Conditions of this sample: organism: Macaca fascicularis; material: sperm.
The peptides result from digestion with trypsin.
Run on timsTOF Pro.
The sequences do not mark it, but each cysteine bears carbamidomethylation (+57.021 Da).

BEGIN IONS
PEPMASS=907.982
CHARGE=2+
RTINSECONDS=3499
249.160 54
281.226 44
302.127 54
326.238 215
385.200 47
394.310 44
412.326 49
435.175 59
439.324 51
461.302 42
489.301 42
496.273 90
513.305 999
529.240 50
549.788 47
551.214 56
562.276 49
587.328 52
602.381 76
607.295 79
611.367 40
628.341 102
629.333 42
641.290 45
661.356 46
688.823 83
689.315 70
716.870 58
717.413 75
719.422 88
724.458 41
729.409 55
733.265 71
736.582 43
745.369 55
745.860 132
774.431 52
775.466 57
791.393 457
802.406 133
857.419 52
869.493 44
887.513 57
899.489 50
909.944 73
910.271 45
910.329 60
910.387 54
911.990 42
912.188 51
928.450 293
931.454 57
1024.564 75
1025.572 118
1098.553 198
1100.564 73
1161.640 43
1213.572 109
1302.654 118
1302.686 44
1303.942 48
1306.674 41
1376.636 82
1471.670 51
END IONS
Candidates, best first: {"VLLIYDGIHYDPLQR": "almost certain, 99%"}
Calculated monoisotopic mass: 1813.9727 Da | Matched intensity: 58% | Backbone bonds with an ion: 9 of 14 | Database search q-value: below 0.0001 | Residues whose order the peaks leave open: V1-L3, P12-R15
Ion assignments:
* 513.305 = y4
* 628.341 = y5
* 791.393 = y6
* 928.450 = y7
* 1098.553 = y9
* 549.788 = y9²⁺
* 1213.572 = y10
* 607.295 = y10²⁺
* 1376.636 = y11
* 688.823 = y11²⁺
* 745.369 = y12²⁺
* 326.238 = b3
* 439.324 = b4
* 602.381 = b5
* 717.413 = b6
* 774.431 = b7
* 887.513 = b8
* 1024.564 = b9
* 1302.654 = b11
* 496.273 = y4-NH3
* 869.493 = b8-H2O